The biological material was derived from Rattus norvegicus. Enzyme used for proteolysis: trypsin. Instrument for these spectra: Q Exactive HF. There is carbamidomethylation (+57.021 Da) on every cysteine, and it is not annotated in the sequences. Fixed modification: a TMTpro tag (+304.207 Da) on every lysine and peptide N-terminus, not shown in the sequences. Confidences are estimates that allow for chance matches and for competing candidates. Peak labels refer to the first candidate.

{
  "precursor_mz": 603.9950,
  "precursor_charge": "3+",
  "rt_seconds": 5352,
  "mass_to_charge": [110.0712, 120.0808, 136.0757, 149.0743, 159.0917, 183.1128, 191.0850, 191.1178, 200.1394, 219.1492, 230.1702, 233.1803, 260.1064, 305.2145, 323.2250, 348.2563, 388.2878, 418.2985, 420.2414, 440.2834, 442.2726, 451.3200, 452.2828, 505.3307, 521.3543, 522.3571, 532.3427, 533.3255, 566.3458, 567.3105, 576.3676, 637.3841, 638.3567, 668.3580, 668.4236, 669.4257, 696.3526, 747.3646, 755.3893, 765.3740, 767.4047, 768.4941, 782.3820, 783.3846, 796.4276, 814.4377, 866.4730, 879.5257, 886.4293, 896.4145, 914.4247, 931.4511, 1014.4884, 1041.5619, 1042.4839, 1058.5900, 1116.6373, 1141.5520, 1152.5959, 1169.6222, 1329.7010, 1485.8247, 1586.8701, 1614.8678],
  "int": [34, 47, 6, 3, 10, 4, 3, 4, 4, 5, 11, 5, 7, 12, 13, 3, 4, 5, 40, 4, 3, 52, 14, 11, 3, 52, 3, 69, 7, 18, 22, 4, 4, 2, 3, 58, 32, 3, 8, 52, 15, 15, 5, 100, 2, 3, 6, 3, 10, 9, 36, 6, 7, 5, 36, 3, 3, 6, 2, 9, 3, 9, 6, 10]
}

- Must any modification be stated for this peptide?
  None.

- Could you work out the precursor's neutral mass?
  1808.963 Da, where the mass equals 3 times (m/z − 1.00728).

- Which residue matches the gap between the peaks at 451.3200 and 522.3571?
  The spacing of 71.0371 matches alanine (A), whose residue mass is 71.0371.

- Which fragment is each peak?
    120.0808 immonium F
  260.1064 MQ internal
  305.2145 tag ion
  451.3200 y1+
  452.2828 b1+
  505.3307 y2-NH3+
  522.3571 y2+
  567.3105 b2+
  668.3580 a3+
  669.4257 y3+
  696.3526 b3+
  755.3893 a4+
  765.3740 b4-H2O+
  768.4941 y4+
  783.3846 b4+
  879.5257 y5-NH3+
  886.4293 a5+
  896.4145 b5-H2O+
  914.4247 b5+
  1014.4884 a6+
  1042.4839 b6+
  1141.5520 b7+

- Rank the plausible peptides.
  #1 FDESMQVFAK: confident

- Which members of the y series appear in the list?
  y1, y2, y3 and y4.

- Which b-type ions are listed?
  b1, b2, b3, b4, b5, b6 and b7.

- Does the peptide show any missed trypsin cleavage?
  No site was missed.